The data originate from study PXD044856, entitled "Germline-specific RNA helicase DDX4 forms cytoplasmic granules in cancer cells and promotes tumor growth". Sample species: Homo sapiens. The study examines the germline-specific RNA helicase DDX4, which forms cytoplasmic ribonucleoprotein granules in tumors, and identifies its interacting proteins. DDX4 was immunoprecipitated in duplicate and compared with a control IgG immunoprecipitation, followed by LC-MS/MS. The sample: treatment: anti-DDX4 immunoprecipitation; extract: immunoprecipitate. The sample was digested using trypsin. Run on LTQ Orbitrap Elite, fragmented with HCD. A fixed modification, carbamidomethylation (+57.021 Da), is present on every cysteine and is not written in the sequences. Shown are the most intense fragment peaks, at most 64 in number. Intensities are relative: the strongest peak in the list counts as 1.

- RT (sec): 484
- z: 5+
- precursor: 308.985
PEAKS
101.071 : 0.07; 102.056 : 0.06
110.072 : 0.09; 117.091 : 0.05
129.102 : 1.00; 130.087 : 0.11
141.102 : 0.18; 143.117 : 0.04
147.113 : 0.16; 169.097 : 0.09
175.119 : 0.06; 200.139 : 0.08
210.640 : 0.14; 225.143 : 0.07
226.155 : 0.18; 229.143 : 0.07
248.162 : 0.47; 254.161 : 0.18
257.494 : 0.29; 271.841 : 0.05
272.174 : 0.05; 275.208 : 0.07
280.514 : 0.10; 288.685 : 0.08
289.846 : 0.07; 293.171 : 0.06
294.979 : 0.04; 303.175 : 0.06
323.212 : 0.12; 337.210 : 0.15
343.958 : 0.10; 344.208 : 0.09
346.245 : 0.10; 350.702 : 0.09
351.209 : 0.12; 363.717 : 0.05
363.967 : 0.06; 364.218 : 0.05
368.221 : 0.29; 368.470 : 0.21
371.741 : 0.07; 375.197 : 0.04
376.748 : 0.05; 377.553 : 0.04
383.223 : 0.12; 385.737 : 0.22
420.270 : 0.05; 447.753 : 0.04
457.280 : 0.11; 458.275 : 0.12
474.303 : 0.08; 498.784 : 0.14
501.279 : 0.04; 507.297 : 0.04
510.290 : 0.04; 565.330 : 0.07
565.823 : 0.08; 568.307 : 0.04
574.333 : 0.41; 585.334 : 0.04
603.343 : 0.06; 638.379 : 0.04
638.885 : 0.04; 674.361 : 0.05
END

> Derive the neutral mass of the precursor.
That works out to 1539.889 Da: (m/z − 1.00728) × 5.

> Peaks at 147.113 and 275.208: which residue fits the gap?
Measured gap 128.095 versus residue mass 128.095: a match to lysine (K).

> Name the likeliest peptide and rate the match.
APPKPRPPPEQAKK (99%)

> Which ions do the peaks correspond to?
m/z 147.113: y1
m/z 275.208: y2
m/z 346.245: y3
m/z 474.303: y4
m/z 603.343: y5
m/z 350.702: y6++
m/z 447.753: y8++
m/z 574.333: y10++
m/z 383.223: y10+++
m/z 638.379: y11++
m/z 458.275: y12+++
m/z 169.097: b2
m/z 129.102: y1-H2O
m/z 130.087: y1-NH3
m/z 457.280: y4-NH3
m/z 229.143: y4-NH3++
m/z 585.334: y5-H2O
m/z 293.171: y5-H2O++
m/z 565.330: y10-H2O++
m/z 565.823: y10-NH3++
m/z 364.218: b7-NH3++
m/z 141.102: a2
m/z 674.361: internal PRPPPE
m/z 101.071: imm Q
m/z 102.056: imm E
m/z 638.885: y11++ isotope

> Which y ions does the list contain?
y1, y2, y3, y4, y5, y6, y8, y10, y11 and y12.

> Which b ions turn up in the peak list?
b2.

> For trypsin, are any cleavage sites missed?
Yes, 1: after K13.